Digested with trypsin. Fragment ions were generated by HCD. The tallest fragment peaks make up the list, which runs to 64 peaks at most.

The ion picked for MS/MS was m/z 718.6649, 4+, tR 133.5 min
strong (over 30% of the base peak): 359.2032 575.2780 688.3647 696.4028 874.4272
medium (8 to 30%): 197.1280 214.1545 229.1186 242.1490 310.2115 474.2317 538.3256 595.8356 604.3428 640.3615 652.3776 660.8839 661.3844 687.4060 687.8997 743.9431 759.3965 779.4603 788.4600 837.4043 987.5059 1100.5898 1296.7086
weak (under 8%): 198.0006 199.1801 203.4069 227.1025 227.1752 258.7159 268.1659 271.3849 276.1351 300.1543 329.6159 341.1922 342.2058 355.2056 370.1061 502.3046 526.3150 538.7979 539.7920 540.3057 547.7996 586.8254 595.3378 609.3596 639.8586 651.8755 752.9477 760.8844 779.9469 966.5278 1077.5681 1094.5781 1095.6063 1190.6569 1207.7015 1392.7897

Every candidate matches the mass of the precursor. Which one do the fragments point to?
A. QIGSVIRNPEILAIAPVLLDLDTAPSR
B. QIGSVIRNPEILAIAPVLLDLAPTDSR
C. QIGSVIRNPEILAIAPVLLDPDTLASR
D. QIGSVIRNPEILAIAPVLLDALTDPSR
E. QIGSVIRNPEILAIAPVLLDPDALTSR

Option D. Ion matches (b and y): 15 for A, 15 for B, 14 for C, 17 for D and 14 for E.

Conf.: 99%
Peak assignments: PV internal at 197.13 | IL-CO internal at 199.18 | a2+ at 214.15 | PE internal at 227.10 | IL internal at 227.18 | LD internal at 229.12 | b2+ at 242.15 | APV internal at 268.17 | LDA internal at 300.15 | PVL internal at 310.21 | y3-H2O+ at 341.19 | y3+ at 359.20 | y4+ at 474.23 | PVLLD internal at 538.33 | b10-H2O++ at 538.80 | b10++ at 547.80 | y5+ at 575.28 | b11-H2O++ at 595.34 | b11-NH3++ at 595.84 | b11++ at 604.34 | PVLLDA internal at 609.36 | y12-H2O++ at 639.86 | b12-H2O++ at 651.88 | b12-NH3++ at 652.38 | b12++ at 660.88 | b12++ isotope at 661.38 | b13-H2O++ at 687.41 | b13-NH3++ at 687.90 | y6+ at 688.36 | b13++ at 696.40 | b14-H2O++ at 743.94 | b14++ at 752.95 | y7+ at 759.40 | b15-H2O++ at 779.46 | b15-NH3++ at 779.95 | b15++ at 788.46 | y8+ at 874.43 | y9+ at 987.51 | b10-NH3+ at 1077.57 | b10+ at 1094.58 | y10+ at 1100.59 | b11-NH3+ at 1190.66 | y12+ at 1296.71